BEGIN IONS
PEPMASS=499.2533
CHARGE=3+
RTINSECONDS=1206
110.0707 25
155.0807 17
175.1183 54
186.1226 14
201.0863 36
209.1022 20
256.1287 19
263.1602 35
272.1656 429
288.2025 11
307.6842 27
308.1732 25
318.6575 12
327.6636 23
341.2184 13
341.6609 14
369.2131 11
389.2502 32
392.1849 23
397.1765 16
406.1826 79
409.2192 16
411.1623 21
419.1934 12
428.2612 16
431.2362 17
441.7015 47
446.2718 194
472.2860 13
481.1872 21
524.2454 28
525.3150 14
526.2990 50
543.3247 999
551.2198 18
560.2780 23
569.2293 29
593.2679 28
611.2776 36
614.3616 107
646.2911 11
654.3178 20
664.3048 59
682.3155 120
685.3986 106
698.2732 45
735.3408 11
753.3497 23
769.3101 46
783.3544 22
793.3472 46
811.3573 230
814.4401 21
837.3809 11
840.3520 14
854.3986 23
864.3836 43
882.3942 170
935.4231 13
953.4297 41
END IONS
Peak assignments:
immonium H: 110.0707
internal PG: 155.0807
y1: 175.1183
y3-H2O 2+: 186.1226
internal AE: 201.0863
internal PGT: 256.1287
y5-H2O 2+: 263.1602
y5 2+: 272.1656
y2: 288.2025
y6 2+: 307.6842
b3: 308.1732
b7 2+: 341.6609
internal PGTI: 369.2131
y3: 389.2502
b8-H2O 2+: 397.1765
b8 2+: 406.1826
b4: 409.2192
internal GHTD: 411.1623
y4-H2O: 428.2612
b9 2+: 441.7015
y4: 446.2718
b5: 524.2454
y5-H2O: 525.3150
y5-NH3: 526.2990
y5: 543.3247
b6-H2O: 593.2679
b6: 611.2776
y6: 614.3616
y13-H2O 2+: 654.3178
b7-H2O: 664.3048
b7: 682.3155
y7: 685.3986
b8-H2O: 793.3472
b8: 811.3573
y8: 814.4401
a9: 854.3986
b9-H2O: 864.3836
b9: 882.3942
b10-H2O: 935.4231
b10: 953.4297
Peptide call: IGHTDSAEAAPGTIR
Assignment confidence: 0.99
Alternative assignments: none in contention
PTMs: none; Calculated mass: 1494.7427 Da; Error: -3.1 ppm; Share of listed intensity explained: 89%; Bond coverage: 12 of 14; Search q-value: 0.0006; Source protein: Nucleoside diphosphate kinase, mitochondrial (NME4, O00746); Protein positions: 124-138; Measured neutral mass: 1494.738 Da; Cleavage: one end was not made by the enzyme; Residues the ladder does not order: I1-H3

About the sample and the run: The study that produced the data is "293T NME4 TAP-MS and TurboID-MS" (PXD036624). Source organism: Homo sapiens. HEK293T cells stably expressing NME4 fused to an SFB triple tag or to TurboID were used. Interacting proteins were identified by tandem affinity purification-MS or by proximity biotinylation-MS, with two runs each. Recorded for this sample: strain: HEK293T; material: cells; treatment: bait: NME4. Peptides were produced with trypsin as the protease. Spectra were acquired by HCD fragmentation; the instrument was Q Exactive HF.